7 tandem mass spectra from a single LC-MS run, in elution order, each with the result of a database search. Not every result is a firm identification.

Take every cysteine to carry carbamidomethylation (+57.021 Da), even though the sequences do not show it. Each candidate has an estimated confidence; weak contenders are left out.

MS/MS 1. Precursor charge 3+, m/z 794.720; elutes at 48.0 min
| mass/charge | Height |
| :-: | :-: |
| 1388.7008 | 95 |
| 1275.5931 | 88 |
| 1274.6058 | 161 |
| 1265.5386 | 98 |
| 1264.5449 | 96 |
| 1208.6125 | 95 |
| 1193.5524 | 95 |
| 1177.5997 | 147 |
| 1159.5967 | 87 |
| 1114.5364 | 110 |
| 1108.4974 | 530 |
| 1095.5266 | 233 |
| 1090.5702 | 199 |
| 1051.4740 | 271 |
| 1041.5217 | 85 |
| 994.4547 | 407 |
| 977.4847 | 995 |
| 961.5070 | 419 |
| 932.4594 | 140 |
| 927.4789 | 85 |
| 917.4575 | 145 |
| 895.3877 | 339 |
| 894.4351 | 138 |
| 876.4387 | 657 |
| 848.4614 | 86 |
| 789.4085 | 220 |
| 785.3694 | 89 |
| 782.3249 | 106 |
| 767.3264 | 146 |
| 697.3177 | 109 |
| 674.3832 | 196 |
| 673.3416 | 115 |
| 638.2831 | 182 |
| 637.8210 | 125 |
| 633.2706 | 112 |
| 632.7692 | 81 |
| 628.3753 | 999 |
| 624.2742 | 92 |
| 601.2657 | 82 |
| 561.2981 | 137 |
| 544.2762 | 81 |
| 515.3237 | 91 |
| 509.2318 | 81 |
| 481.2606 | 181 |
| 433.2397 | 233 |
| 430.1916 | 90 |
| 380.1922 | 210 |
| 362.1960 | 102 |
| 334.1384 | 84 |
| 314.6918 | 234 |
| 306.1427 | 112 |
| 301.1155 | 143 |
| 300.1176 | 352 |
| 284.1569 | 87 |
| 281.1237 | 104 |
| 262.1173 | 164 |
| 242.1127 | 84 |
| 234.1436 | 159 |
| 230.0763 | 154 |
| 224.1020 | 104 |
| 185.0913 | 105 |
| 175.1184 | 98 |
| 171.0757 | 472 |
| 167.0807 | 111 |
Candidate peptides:
1) NN(+0.98)ATVHEQVGGPSLTSDLQAQSK (confidence 0.55)
2) N(+0.98)NATVHEQVGGPSLTSDLQAQSK (confidence 0.45)
The doubt is over which residue is modified.
Interpreted peaks under the best match: 167.08: internal PS-H2O, 185.09: internal PS, 224.10: internal GPS-H2O, 230.08: b2, 234.14: y2, 242.11: internal GPS, 301.12: b3, 433.24: y4, 544.28: y5-NH3, 561.30: y5, 638.28: b6, 674.38: y6, 767.33: b7, 789.41: y7, 876.44: y8, 895.39: b8, 932.46: y18-H2O++, 977.48: y9, 994.45: b9, 1041.52: y20++, 1051.47: b10, 1090.57: y10, 1108.50: b11, 1159.60: y11-H2O, 1177.60: y11, 1388.70: y14

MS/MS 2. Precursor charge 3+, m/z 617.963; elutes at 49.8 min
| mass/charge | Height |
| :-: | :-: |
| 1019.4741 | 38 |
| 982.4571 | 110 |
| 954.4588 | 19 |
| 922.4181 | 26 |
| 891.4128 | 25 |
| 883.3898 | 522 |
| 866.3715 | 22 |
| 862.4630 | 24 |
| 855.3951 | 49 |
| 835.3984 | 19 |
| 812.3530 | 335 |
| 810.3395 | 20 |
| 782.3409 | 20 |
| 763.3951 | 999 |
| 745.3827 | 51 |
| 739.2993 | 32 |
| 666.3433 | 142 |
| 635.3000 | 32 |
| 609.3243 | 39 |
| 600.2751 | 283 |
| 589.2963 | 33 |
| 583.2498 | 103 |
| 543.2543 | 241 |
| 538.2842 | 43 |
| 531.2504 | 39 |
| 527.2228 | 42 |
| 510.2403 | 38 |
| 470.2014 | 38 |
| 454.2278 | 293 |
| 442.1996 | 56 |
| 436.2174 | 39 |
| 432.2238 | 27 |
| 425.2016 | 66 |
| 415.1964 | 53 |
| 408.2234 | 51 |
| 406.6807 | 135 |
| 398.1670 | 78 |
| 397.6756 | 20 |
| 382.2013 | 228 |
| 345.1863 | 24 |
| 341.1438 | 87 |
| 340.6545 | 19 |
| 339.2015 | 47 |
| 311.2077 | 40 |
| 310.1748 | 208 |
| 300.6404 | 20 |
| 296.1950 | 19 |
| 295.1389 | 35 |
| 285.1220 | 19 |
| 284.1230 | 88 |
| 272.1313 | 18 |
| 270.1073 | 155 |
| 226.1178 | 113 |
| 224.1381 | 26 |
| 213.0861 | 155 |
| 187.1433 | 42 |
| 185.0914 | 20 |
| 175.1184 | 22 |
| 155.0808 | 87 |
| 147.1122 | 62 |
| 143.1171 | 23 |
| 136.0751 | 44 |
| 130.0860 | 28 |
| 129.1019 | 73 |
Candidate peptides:
1) (+43.01)-M(+15.99)APYQGPDAVPGALDYK (confidence 0.90)
Elemental formula: C82H122N20O27S
Interpreted peaks: 129.10: y1-H2O, 130.09: y1-NH3, 136.08: immonium Y, 147.11: y1, 226.12: internal PGA, 270.11: internal GPD, 284.12: internal PDA, 295.14: b3-CH4SO, 310.17: y2, 339.20: internal PGAL, 341.14: internal GPDA, 382.20: y7++, 398.17: internal QGPD, 425.20: y3, 454.23: internal PGALD, 538.28: y4, 543.25: internal PYQGP, 609.32: y5, 666.34: y6, 745.38: y7-H2O, 763.40: y7, 862.46: y8

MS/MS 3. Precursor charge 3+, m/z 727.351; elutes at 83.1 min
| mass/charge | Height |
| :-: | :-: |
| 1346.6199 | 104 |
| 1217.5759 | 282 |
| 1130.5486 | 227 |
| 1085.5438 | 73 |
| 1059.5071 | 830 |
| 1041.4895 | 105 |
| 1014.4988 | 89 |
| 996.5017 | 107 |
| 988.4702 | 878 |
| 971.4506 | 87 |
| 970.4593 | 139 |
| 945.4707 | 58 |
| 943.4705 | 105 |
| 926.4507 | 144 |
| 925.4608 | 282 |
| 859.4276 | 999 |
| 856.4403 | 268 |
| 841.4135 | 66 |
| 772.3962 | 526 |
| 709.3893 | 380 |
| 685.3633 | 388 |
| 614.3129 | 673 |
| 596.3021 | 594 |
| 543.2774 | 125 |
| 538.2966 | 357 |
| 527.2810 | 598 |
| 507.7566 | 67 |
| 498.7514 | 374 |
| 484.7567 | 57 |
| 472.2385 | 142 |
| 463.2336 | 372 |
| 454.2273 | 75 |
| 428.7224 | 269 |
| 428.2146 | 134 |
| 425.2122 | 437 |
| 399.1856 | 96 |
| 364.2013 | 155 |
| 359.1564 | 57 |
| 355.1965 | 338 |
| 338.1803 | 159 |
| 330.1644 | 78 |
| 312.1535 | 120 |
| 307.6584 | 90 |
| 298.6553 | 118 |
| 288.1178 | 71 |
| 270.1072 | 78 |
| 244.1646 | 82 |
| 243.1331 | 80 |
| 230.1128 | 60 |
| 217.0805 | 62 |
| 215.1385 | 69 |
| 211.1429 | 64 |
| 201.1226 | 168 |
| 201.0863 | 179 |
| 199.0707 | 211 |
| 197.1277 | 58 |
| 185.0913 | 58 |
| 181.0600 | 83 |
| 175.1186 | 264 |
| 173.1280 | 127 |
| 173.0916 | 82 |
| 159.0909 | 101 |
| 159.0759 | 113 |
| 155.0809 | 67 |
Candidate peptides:
1) (+43.01)-M(+15.99)GSSLVSIESAAESSFLSYR (confidence 0.90)
Elemental formula: C92H146N24O35S
Interpreted peaks: 159.08: internal SA, 173.09: internal AE-CO, 173.13: internal SL-CO, 175.12: y1, 199.07: internal ES-H2O, 201.09: internal AE, 201.12: internal SL, 215.14: internal IE-CO, 217.08: internal ES, 230.11: internal SAA, 243.13: internal IE, 270.11: internal ESA-H2O, 288.12: internal ESA, 312.15: internal SIE-H2O, 330.16: internal SIE, 338.18: y2, 359.16: internal ESAA, 425.21: y3, 538.30: y4, 685.36: y5, 772.40: y6, 841.41: y7-H2O, 859.43: y7, 970.46: y8-H2O, 971.45: y8-NH3, 988.47: y8, 1041.49: y9-H2O, 1059.51: y9, 1130.55: y10, 1217.58: y11, 1346.62: y12

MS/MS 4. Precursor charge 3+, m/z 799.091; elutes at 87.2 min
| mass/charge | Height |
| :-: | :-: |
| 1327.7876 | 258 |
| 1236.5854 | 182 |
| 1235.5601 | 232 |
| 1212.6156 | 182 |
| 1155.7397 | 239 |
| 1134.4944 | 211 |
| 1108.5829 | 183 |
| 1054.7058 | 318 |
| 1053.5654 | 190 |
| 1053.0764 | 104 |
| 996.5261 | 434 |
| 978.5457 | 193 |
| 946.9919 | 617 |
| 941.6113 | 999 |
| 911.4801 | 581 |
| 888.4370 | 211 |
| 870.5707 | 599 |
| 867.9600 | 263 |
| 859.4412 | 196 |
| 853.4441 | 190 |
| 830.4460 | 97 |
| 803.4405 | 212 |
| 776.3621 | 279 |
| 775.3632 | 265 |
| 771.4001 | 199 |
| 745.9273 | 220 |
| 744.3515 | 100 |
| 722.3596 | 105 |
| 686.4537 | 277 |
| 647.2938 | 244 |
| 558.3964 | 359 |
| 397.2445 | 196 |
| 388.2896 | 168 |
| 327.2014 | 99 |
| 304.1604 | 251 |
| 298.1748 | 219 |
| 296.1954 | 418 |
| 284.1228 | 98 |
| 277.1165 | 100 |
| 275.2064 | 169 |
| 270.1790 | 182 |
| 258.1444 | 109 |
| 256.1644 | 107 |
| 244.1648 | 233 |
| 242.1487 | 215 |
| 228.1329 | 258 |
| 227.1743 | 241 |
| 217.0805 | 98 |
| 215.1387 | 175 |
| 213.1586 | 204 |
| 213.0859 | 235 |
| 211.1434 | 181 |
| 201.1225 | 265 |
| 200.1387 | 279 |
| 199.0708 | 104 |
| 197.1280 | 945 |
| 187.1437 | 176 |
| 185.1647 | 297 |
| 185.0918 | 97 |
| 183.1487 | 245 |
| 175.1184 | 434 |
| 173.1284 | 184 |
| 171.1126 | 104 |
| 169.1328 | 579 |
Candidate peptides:
1) (+42.01)-M(+15.99)TLVASEDYGDTLAAIQGLLKK (confidence 0.90)
Elemental formula: C105H175N25O36S
Interpreted peaks: 256.16: internal LAA, 258.14: internal VAS, 275.21: y2, 388.29: y3, 558.40: y5, 686.45: y6, 745.93: y14++, 803.44: y15++, 859.44: y16-NH3++, 867.96: y16++, 870.57: y8, 911.48: y17++, 941.61: y9, 946.99: y18++, 996.53: y19++, 1053.08: y20++, 1054.71: y10, 1155.74: y11, 1327.79: y13

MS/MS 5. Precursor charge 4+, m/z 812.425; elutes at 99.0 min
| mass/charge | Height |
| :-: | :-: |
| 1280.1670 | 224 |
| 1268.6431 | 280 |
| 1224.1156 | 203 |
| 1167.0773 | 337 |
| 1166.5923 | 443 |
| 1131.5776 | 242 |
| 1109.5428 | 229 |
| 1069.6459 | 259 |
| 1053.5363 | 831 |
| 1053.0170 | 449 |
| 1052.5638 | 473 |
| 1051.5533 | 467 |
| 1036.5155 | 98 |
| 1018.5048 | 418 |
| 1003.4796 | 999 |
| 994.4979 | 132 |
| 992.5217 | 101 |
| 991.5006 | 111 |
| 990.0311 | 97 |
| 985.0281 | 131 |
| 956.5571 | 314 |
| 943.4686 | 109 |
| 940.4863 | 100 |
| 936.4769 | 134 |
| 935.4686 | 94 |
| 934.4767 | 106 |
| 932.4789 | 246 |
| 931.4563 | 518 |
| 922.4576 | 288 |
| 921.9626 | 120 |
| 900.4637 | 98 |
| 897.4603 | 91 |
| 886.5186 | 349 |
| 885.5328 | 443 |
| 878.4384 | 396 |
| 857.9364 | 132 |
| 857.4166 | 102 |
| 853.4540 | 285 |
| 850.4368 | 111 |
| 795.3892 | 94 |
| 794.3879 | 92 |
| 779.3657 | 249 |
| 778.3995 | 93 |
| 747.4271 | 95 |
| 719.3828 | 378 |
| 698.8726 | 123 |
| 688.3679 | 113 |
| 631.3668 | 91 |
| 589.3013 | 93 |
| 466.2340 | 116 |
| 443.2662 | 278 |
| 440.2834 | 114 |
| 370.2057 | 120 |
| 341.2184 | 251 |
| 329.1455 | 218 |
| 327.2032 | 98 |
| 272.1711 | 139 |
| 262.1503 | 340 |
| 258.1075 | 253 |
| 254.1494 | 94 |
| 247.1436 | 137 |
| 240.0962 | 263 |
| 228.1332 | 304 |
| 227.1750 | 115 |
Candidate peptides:
1) LAEQFVLLNLVYETTDKHLSPDGQYVPR as its M+1 isotope (confidence 0.80)
2) LAEQFVLLN(+0.98)LVYETTDKHLSPDGQYVPR (confidence 0.10)
The extra dalton could be deamidation or an isotope peak.
Interpreted peaks under the best match: 272.17: y2, 327.20: internal NLV, 329.15: internal AEQ, 341.22: internal LLN, 440.28: internal VLLN, 466.23: y8++, 589.30: b5, 688.37: b6, 698.87: y12++, 719.38: y6, 853.45: y22+++, 857.42: y15++, 921.96: y16++, 922.46: y16++ M+1, 931.46: y8, 994.50: y17-H2O++, 1003.48: y17++, 1018.50: y9, 1053.02: y18++, 1109.54: y19++, 1131.58: y10, 1166.59: y20++, 1268.64: y11

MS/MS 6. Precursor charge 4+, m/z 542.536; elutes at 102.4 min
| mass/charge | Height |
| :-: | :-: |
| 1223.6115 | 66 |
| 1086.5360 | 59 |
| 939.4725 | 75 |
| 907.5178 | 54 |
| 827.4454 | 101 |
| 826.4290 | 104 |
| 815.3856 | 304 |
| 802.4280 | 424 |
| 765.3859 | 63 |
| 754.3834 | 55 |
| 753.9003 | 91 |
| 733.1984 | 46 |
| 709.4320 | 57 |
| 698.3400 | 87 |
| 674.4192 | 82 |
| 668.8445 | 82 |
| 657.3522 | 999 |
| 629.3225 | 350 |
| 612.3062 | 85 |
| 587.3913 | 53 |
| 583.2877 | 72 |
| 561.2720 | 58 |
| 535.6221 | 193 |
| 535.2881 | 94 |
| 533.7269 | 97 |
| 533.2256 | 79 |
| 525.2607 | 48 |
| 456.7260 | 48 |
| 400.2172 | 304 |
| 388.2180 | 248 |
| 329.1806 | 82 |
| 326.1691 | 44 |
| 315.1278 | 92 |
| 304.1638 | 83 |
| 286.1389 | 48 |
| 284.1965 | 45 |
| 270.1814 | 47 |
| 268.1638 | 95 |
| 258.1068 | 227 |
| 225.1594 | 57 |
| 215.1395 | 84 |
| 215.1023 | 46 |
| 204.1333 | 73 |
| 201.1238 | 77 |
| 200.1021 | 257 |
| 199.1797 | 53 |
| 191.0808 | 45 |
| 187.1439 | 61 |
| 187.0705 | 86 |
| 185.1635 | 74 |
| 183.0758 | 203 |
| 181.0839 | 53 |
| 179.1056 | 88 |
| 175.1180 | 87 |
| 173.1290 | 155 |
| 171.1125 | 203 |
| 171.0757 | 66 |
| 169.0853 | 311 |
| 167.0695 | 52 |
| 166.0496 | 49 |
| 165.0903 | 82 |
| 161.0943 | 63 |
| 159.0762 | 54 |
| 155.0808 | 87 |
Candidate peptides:
1) AQYSLPGILHFLQHEWAR as its M+1 isotope (confidence 0.90)
Elemental formula: C102H148N28O25
Interpreted peaks: 175.12: y1, 183.08: b2-NH3, 200.10: b2, 268.16: internal LPG, 284.20: internal GIL, 535.29: y13+++, 535.62: y13+++ M+1, 561.27: y4, 612.31: y9++, 668.84: y10++, 698.34: y5, 753.90: y12++, 802.43: y13++, 939.47: y7, 1086.54: y8, 1223.61: y9

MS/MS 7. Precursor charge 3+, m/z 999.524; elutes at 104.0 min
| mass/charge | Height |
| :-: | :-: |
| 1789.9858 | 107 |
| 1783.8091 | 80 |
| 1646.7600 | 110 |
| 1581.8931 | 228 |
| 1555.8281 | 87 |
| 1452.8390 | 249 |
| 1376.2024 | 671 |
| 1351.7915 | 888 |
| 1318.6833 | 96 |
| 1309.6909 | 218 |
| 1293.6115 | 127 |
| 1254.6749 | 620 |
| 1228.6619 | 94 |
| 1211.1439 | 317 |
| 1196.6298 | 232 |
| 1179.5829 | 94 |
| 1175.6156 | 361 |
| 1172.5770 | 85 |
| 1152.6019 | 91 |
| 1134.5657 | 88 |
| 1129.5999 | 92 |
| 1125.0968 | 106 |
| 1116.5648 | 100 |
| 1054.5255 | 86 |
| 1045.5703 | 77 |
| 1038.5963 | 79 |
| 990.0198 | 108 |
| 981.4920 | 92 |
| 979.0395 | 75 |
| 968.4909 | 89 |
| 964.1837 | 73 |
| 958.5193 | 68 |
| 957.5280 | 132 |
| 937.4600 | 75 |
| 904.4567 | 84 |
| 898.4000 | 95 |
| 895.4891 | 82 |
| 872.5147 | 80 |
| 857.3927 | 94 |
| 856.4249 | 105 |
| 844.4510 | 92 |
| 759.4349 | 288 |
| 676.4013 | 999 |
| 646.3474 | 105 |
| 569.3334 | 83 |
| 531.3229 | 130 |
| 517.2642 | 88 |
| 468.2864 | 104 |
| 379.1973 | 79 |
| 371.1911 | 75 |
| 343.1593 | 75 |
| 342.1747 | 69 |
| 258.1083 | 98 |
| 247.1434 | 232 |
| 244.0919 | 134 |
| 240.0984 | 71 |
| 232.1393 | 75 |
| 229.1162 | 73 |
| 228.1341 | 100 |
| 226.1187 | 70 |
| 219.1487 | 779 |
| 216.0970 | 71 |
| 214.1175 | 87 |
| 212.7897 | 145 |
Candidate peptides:
1) FVNQSATCVSLAHETPPTALILDVLSGR (confidence 0.99)
Elemental formula: C131H214N36O42S
Interpreted peaks: 214.12: internal VN, 216.10: internal QS, 219.15: a2, 229.12: internal LD, 232.14: y2, 247.14: b2, 342.17: internal VNQ, 531.32: y5, 646.35: y6, 676.40: y13++, 759.43: y7, 872.51: y8, 895.49: y17++, 1125.10: y21++, 1175.62: y22++, 1211.14: y23++, 1254.67: y24++, 1309.69: y25-H2O++, 1318.68: y25++, 1351.79: y13, 1452.84: y14, 1581.89: y15, 1789.99: y17

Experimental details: The sample was prepared from Homo sapiens. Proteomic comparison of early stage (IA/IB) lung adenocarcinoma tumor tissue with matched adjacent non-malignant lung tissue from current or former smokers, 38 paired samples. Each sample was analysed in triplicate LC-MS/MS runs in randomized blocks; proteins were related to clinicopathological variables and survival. Experimental condition: material: lung tissue; clinical group: lung adenocarcinoma tumor; method: nanoLC-MS/MS, Q Exactive Plus, data-dependent, label-free. The peptides come from proteins digested with trypsin. Acquired with HCD fragmentation.